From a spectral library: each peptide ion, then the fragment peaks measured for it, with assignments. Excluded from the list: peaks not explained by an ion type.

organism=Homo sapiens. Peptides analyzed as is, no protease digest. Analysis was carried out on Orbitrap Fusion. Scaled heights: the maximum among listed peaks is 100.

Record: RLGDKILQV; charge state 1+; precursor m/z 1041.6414
242.15  2 (internal-LQ)
242.20  1 (a2)
244.13  3 (internal-DK)
270.19  1 (b2)
286.14  1 (internal-LGD)
327.21  11 (b3)
414.23  5 (internal-LGDK)
424.23  2 (b4-18)
425.21  61 (b4-17)
442.24  88 (b4)
552.33  3 (b5-18)
553.31  23 (b5-17)
570.34  9 (b5)
600.41  2 (y5)
655.43  4 (a6)
665.41  2 (b6-18)
666.39  3 (b6-17)
683.42  3 (b6)
768.51  4 (a7)
779.48  6 (b7-17)
796.50  9 (b7)
885.54  3 (y8)
907.54  10 (b8-17)
924.56  12 (b8)
1023.63  8 (p-18)
1024.61  100 (p-17)
Reliability: almost certain, 99%

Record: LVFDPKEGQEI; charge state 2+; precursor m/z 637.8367
101.07  1 (Q immonium)
120.08  5 (F immonium)
132.10  2 (y1)
185.16  15 (a2)
213.16  9 (b2)
243.13  3 (y2-18)
355.20  2 (internal-PKE)
360.23  1 (b3)
400.71  2 (y7^2)
475.26  3 (b4)
540.28  2 (internal-PKEGQ)
669.32  3 (internal-PKEGQE)
783.39  2 (y7-17)
800.42  25 (y7)
915.44  2 (y8)
1014.53  3 (b9)
1062.52  26 (y9)
1143.57  11 (b10)
1274.66  100 (p)
Reliability: almost certain, 99%

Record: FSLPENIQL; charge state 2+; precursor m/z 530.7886
84.04  21 (E-18 immonium)
86.10  100 (L/I immonium)
87.06  3 (N immonium)
101.07  16 (Q immonium)
102.06  2 (E immonium)
120.08  35 (F immonium)
132.10  32 (y1)
183.11  4 (internal-SL-18)
199.11  6 (internal-PE-28)
200.14  4 (internal-NI-28)
201.12  2 (internal-SL)
207.11  4 (a2)
217.10  5 (b2-18)
227.10  20 (internal-PE)
228.14  7 (internal-NI)
235.11  8 (b2)
242.15  27 (y2-18)
243.14  18 (y2-17)
260.16  16 (y2)
330.18  20 (b3-18)
341.15  42 (internal-PEN)
348.19  5 (b3)
373.25  5 (y3)
445.25  3 (b4)
454.23  15 (internal-LPEN)
470.26  5 (y4-17)
487.29  3 (y4)
521.79  3 (p-18^2)
546.29  2 (a5)
556.28  3 (b5-18)
574.29  11 (b5)
582.29  11 (internal-PENIQ)
660.34  5 (a6)
670.33  11 (b6-18)
671.32  5 (b6-17)
688.34  43 (b6)
695.37  5 (y6-18)
696.36  6 (y6-17)
713.39  37 (y6)
773.42  3 (a7)
783.41  8 (b7-18)
784.40  8 (b7-17)
801.42  51 (b7)
826.47  5 (y7)
911.47  9 (b8-18)
912.45  11 (b8-17)
929.48  62 (b8)
Reliability: almost certain, 99%

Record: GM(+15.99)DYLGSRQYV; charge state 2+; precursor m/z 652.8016
136.08  3 (Y immonium)
141.07  1 (b2-64)
205.06  3 (b2)
256.09  2 (b3-64)
281.15  1 (y2)
320.09  4 (b3)
439.70  1 (b8-18^2)
455.16  2 (a4)
483.15  1 (b4)
596.24  2 (b5)
692.34  1 (y6-17)
709.36  18 (y6)
822.45  12 (y7)
896.39  1 (b8)
985.51  6 (y8)
1024.45  3 (b9)
1100.54  9 (y9)
1159.52  3 (a10)
1187.52  8 (b10)
1304.60  100 (p)
Reliability: almost certain, 99%

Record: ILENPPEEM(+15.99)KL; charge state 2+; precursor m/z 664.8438
199.18  5 (a2)
227.18  4 (b2)
356.22  1 (b3)
453.20  1 (internal-PPEE)
470.26  2 (b4)
698.37  2 (y6-64)
728.33  1 (internal-PPEEM(+15.99)K)
762.37  3 (y6)
795.42  6 (y7-64)
859.42  20 (y7)
909.47  1 (y8-64)
973.47  4 (y8)
1084.50  1 (y9-18)
1102.51  6 (y9)
1215.59  1 (y10)
1328.68  100 (p)
Reliability: almost certain, 99%

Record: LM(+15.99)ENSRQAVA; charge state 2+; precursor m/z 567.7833
86.10  4 (L/I immonium)
189.12  1 (y2)
197.13  1 (b2-64)
261.13  2 (b2)
559.27  1 (p-17^2)
631.35  1 (y6)
745.40  4 (y7)
747.34  1 (b6)
847.41  1 (a7)
856.43  1 (y8-18)
874.44  14 (y8)
875.40  3 (b7)
882.44  3 (b8-64)
918.44  4 (a8)
929.41  2 (b8-17)
946.44  14 (b8)
957.47  2 (y9-64)
981.51  1 (b9-64)
1017.51  3 (a9)
1021.47  1 (y9)
1028.49  2 (b9-17)
1045.51  15 (b9)
1134.56  100 (p)
Reliability: almost certain, 99%